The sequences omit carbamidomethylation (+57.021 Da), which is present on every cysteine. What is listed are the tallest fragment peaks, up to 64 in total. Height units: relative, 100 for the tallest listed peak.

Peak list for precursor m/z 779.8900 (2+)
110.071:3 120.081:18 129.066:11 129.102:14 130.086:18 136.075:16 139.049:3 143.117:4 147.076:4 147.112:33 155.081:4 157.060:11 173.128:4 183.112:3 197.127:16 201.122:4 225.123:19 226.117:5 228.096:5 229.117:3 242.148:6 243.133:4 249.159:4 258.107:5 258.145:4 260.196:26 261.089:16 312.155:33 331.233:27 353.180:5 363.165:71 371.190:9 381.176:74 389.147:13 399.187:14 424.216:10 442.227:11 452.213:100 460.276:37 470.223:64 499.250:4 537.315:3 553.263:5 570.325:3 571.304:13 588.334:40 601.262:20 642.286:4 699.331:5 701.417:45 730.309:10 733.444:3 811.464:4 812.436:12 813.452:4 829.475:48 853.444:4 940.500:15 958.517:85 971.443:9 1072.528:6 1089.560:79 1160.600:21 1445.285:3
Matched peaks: 452.213 b5-H2O, 958.517 y8, 1089.560 y9, 381.176 b4-H2O, 470.223 b5, 829.475 y7, 701.417 y6, 588.334 y5, 460.276 y4, 147.112 y1, 312.155 b3, 331.233 y3, 260.196 y2, 1160.600 y10, 601.262 b6, 225.123 b2, 130.086 y1-NH3, 261.089 int ME, 197.127 a2, 940.500 y8-H2O, 399.187 b4, 129.102 y1-H2O, 389.147 int MEQ, 571.304 y5-NH3, 442.227 a5, 730.309 b7, 971.443 b9, 371.190 a4, 242.148 int QL, 1072.528 y9-NH3, 258.107 int EQ, 499.250 int EQLQ, 201.122 int IS, 811.464 y7-H2O, 173.128 int IS-CO, 183.112 int IS-H2O, 570.325 y5-H2O
Candidate: [Gln->pyro-Glu]-QISSAMEQLQEALK, 0.99
Theoretical neutral mass: 1557.7709 Da
Precursor error: -3.5 ppm
Order taken from the database: Q1-I2

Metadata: Biological source: Homo sapiens. Protease used: trypsin. Fragmentation = HCD.